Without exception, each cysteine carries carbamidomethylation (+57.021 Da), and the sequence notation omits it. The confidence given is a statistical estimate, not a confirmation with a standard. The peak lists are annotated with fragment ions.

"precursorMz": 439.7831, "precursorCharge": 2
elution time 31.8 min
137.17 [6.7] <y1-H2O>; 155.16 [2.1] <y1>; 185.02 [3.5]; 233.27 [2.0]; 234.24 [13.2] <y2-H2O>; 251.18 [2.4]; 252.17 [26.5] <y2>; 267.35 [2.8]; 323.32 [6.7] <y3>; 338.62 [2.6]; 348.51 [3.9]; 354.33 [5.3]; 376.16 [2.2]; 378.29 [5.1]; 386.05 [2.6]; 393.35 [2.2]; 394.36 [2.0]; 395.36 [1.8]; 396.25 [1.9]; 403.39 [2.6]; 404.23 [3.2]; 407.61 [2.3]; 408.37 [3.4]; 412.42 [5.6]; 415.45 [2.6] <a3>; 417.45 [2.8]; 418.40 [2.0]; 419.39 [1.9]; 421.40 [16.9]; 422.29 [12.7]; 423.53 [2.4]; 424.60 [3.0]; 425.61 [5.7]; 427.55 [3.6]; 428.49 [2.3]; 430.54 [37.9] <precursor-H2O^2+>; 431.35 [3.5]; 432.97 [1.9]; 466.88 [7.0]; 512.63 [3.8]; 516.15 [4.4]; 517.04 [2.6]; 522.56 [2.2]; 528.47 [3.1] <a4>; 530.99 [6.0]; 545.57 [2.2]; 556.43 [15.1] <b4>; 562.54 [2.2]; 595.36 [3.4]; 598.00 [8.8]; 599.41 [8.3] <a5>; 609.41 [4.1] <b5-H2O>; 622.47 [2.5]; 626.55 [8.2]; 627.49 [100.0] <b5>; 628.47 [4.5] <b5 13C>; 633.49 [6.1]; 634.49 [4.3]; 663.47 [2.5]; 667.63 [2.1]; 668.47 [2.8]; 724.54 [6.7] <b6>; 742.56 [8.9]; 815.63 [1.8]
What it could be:
* R[+10.0083]YIIAPK[+8.0142] (highly likely)
Modified residues: a heavy SILAC label on R1 and a heavy SILAC label on K7
Intensity explained: 55%
Bonds covered: 3 of 6
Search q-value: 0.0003
Order not fixed by the main ion series: R1-I4

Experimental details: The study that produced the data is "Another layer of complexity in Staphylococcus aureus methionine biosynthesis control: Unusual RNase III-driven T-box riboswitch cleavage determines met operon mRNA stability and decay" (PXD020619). The biological material was derived from Staphylococcus aureus subsp. aureus str. Newman. Protein cleavage by trypsin. Fragmentation was carried out by CID. The fragment scans are low resolution (about ±0.5 m/z).